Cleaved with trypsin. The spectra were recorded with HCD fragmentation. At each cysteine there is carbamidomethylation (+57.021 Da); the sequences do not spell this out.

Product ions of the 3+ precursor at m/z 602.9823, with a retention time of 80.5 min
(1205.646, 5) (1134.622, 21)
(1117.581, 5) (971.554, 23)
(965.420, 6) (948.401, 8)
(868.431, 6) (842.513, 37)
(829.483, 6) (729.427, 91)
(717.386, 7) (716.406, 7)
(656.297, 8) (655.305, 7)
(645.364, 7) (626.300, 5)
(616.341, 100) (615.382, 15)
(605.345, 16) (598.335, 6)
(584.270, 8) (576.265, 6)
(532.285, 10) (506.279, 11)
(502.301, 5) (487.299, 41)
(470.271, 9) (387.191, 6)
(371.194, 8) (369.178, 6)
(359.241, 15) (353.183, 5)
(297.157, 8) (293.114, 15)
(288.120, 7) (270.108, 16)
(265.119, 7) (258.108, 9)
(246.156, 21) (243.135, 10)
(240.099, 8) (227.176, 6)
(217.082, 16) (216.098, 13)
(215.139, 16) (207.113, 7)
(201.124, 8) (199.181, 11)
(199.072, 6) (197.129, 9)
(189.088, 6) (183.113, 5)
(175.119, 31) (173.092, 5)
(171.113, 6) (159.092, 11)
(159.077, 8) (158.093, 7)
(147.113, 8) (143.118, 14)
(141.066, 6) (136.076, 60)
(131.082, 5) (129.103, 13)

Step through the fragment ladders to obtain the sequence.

For the precursor at m/z 602.9823 in charge state 3+, the neutral mass is 1805.925 Da.

y series, C-terminal residue first, counted from water plus a proton (19.018):
y1 175.119: +156.101 = R
y2 246.156: +71.037 = A
y3 359.241: +113.085 = L/I
y4 487.299: +128.058 = Q
y5 616.341: +129.042 = E
y6 729.427: +113.086 = L/I
y7 842.513: +113.086 = L/I
y8 971.554: +129.041 = E
y9 1134.622: +163.068 = Y
y10 1205.646: +71.024 = A
From the last y ion to the intact peptide (MH+): 601.29 = a gap that this step does not resolve

The b series is read from the N-terminus and starts from a proton (1.007):
b2 159.077: +158.070 = a mass that would fit A + S, or G + T
b3 288.120: +129.043 = E
b4 387.191: +99.071 = V
b? 965.420: +578.229 = a gap that this step does not resolve

The complement of y 1205.646 lies 215.10 from b 387.191: a mass that would fit N + T, or Q + S

Reading, N- to C-terminus: [158.070]EV[215.10]AYELLEQLAR (unresolved stretches are given as masses). Mass does not tell L from I, so L stands for either.

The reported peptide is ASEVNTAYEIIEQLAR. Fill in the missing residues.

AS accounts for the 158.070 gap (calc. 158.069).
NT accounts for the 215.10 gap (calc. 215.091).
The peptide's calculated mass is 1805.916 Da.

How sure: 99%
Peak assignments: 175.119 = y1+, 246.156 = y2+, 359.241 = y3+, 487.299 = y4+, 616.341 = y5+, 729.427 = y6+, 842.513 = y7+, 971.554 = y8+, 1134.622 = y9+, 1205.646 = y10+, 159.077 = b2+, 288.120 = b3+, 387.191 = b4+, 965.420 = b9+, 158.093 = y1-NH3+, 470.271 = y4-NH3+, 598.335 = y5-H2O+, 1117.581 = y9-NH3+, 141.066 = b2-H2O+, 270.108 = b3-H2O+, 369.178 = b4-H2O+, 584.270 = b6-H2O+, 655.305 = b7-H2O+, 656.297 = b7-NH3+, 948.401 = b9-NH3+, 131.082 = a2+, 173.092 = TA internal, 189.088 = SE-CO internal, 199.072 = SE-H2O internal, 199.181 = II-CO internal, 215.139 = EI-CO internal, 216.098 = NT internal, 217.082 = SE internal, 227.176 = II internal, 240.099 = EQ-H2O internal, 243.135 = EI internal, 258.108 = EQ internal, 265.119 = YE-CO internal, 293.114 = YE internal, 353.183 = IEQ-H2O internal, 371.194 = IEQ internal, 136.076 = imm Y